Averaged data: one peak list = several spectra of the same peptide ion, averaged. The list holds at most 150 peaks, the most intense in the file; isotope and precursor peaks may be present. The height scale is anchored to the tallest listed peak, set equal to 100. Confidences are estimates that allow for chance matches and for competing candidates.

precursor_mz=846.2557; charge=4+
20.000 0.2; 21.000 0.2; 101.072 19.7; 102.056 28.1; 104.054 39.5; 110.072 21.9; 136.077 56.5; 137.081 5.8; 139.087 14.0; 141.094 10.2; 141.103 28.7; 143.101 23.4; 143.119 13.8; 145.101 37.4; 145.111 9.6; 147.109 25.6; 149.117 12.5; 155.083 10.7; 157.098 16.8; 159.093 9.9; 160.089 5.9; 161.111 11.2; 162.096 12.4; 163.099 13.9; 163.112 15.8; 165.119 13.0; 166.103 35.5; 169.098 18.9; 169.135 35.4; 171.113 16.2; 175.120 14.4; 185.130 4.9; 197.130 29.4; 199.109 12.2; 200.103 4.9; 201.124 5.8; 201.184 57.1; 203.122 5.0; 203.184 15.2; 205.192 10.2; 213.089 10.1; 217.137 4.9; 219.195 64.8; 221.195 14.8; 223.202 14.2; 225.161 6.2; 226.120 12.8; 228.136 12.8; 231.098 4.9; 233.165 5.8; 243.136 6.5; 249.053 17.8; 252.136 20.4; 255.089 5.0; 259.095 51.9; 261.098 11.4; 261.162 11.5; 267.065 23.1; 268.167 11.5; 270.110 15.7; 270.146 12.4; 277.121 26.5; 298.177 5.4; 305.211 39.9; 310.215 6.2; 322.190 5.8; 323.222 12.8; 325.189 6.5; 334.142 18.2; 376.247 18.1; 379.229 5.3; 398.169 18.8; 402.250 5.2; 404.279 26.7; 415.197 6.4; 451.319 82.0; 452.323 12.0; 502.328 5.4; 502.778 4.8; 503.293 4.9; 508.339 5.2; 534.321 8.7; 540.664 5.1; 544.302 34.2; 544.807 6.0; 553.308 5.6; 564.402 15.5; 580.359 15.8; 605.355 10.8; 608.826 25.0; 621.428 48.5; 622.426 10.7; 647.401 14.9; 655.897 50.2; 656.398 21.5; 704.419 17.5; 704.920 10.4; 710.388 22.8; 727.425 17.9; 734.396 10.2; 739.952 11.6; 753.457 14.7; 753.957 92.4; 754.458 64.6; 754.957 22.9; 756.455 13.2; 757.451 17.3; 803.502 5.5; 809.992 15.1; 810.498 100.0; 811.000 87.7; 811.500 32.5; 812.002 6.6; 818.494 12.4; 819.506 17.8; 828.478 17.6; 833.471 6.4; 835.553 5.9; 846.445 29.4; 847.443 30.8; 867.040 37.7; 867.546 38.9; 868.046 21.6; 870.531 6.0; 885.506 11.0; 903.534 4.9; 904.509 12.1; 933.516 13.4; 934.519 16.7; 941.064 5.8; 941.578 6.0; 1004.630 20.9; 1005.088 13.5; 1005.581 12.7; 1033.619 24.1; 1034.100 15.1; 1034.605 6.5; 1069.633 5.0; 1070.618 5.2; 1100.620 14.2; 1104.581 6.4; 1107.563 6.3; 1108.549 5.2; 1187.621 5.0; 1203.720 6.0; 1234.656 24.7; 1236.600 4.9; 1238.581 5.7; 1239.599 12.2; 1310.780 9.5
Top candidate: [+304.2054]-K[+304.2054]LTETEPVIIFEGIEAPATLGLK[+304.2054] (high, 90%)
Protein: Diguanylate cyclase DgcM (dgcM, P77302)
Stretches of unproven order: K1-E6, F11-E12, E15-A16, P17-A18, T19-L20
What each peak is: 102.056 is immonium E, 252.136 is internal PAT-H2O, 270.146 is internal PAT, 305.211 is tag ion, 310.215 is internal PVI, 334.142 is internal FEG, 451.319 is y1+, 452.323 is y1+ isotope, 502.328 is y7++, 503.293 is internal IIFE, 564.402 is y2+, 621.428 is y3+, 622.426 is y3+ isotope, 655.897 is b6++, 656.398 is b6++ isotope, 704.419 is b7++, 704.920 is b7++ isotope, 753.957 is b8++, 754.458 is b8++ isotope, 754.957 is b8++ 2nd isotope, 810.498 is b9++, 811.000 is b9++ isotope, 811.500 is b9++ 2nd isotope, 812.002 is b9++ 3rd isotope, 835.553 is y5+, 867.040 is b10++, 867.546 is b10++ isotope, 868.046 is b10++ 2nd isotope, 1005.088 is b12++, 1005.581 is b12++ isotope, 1033.619 is b13++, 1203.720 is y9+, 1310.780 is b6+

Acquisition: Sample source (organism): Escherichia coli. Fragmentation type: HCD.